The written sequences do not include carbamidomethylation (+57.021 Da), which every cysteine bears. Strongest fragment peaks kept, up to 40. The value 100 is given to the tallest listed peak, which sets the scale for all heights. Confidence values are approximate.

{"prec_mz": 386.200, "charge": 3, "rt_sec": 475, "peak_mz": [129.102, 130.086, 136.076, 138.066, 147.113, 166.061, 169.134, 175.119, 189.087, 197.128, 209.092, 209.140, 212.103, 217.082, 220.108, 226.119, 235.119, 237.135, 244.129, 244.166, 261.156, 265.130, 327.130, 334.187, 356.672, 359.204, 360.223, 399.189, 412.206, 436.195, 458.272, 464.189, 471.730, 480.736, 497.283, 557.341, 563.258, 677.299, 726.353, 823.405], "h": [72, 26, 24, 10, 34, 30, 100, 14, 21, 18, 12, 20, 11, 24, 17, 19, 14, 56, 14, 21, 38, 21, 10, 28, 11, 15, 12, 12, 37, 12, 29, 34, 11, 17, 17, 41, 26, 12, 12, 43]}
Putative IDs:
* PVHPNDHVNK: 0.99
Protein: Fumarate hydratase, mitochondrial (FH, P07954)
Taxon: Homo sapiens
Cleavage: one end was not made by the enzyme
Ions assigned:
169.13,a2
129.10,y1-H2O
237.14,internal-VH
823.41,y7
261.16,y2
412.21,y7^2
464.19,internal-HPND
147.11,y1
334.19,b3
563.26,internal-PNDHV
130.09,y1-NH3
209.14,internal-VH-CO
197.13,b2
480.74,y8^2
497.28,y4
235.12,internal-HP
244.13,y2-NH3
360.22,y3
726.35,y6
677.30,internal-PNDHVN
399.19,b7^2
212.10,internal-PN
471.73,y8-H2O^2
327.13,internal-PND

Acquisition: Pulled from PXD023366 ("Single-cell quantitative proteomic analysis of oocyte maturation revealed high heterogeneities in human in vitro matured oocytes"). The sample was sourced from Homo sapiens. Experimental condition: material: oocyte (single cell); time: metaphase II; treatment: in vivo maturation. Digestion: trypsin. The peptide ions were fragmented by HCD; the mass spectrometer was Q Exactive HF.